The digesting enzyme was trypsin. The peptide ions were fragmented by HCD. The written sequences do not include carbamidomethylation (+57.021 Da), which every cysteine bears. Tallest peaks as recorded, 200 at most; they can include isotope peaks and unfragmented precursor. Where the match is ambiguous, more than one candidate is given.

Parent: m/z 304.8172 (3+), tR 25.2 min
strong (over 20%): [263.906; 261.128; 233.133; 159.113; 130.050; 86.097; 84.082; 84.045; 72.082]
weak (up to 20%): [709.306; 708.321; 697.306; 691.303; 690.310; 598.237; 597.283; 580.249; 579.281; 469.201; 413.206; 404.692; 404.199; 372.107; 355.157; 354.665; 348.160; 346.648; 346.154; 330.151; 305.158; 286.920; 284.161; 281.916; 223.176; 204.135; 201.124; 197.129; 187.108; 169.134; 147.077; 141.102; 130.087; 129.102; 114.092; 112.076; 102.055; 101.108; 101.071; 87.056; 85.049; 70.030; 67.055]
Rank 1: SVEEILGK plus a calcium ion in place of two protons (+37.947 Da), site not determined
Reliability: high, 90%
Other possibilities: none close
Neutral mass: 911.430 Da
Identified fragments: 72.082 imm V; 84.045 imm E-H2O; 84.082 imm K-NH3; 85.049 imm E-H2O iso1; 86.097 imm L/I; 101.108 imm K; 102.055 imm E; 129.102 y1-H2O+; 130.087 y1-NH3+; 159.113 y3++; 187.108 b2+; 204.135 y2+; 354.665 y6-H2O++; 355.157 y6-NH3++; 404.199 y7-H2O++; 404.692 y7-NH3++; 413.206 y7++; 579.281 y5-H2O+; 691.303 b6-H2O+; 708.321 y6-H2O+; 709.306 b6+